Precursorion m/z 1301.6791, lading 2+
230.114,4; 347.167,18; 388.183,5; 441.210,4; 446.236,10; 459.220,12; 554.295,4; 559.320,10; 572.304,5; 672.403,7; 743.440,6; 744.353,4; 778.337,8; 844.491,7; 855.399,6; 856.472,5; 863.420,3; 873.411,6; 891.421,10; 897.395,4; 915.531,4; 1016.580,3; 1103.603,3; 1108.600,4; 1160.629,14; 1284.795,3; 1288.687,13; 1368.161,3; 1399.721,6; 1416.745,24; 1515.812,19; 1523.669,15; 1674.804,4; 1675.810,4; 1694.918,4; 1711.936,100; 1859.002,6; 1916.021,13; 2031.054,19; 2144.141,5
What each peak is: y3 +GDR at 347.17; y4 +V at 446.24; y5 +L at 559.32; y6 +L at 672.40; y7 +A at 743.44; y8 +T at 844.49; y9 +A at 915.53; y10 +T at 1016.58; y11 +S at 1103.60; y12 +G at 1160.63; y13 +Q at 1288.69; y14 +Q at 1416.75; y15 +V at 1515.81; y17 +PV at 1711.94; y17²⁺ at 856.47; y18 +F at 1859.00; y19 +G at 1916.02; y20 +D at 2031.05; y21 +I at 2144.14; b4 at 388.18; b5 +A at 459.22; b6 +I at 572.30; b8 +DG at 744.35; b9 +F at 891.42; y14-NH3 at 1399.72; y17-NH3 at 1694.92; b5-H2O at 441.21; b6-H2O at 554.30; b9-H2O at 873.41; internal TQ at 230.11
Candidates, best first: {"ASTQAIDGFPVVQQGSTATALLVGDR": "secure"}
Modifications: none | Molecular formula: C112H184N32O39 | Calculated mass: 2601.3398 Da | Share of listed intensity explained: 87% | Bonds covered: 19 of 25 | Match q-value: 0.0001 | Protein: Slr0695 protein (slr0695, P72967)

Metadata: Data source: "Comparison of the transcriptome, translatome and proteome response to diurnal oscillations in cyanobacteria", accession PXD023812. Derived from Synechocystis sp. PCC 6803 substr. GT-I. The proteins underwent trypsin digestion. The mass spectrometer used was Q Exactive HF, with HCD as the fragmentation method.